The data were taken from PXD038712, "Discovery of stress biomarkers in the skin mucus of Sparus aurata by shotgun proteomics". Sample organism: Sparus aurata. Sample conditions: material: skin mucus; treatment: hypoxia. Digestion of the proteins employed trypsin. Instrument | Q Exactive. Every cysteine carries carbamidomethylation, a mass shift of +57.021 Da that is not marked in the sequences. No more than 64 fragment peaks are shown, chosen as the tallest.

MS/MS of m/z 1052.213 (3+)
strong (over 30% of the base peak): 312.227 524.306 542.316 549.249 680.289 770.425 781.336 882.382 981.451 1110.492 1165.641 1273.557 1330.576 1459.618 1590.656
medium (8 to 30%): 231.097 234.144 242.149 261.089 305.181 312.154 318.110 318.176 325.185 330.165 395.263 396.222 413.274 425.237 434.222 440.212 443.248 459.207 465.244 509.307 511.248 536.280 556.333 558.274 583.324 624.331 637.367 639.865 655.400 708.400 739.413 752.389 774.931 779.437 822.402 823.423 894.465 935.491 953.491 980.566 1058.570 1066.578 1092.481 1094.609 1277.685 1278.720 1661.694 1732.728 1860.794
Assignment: VHPLAGQGANLGFGDVACLTQLLSQAAFNGK [about even, 60%]
Measured neutral mass: 3153.617 Da
Peak labels:
318.18  y3
465.24  y4
536.28  y5
822.40  y8
935.49  y9
1058.57  b11
1277.69  y12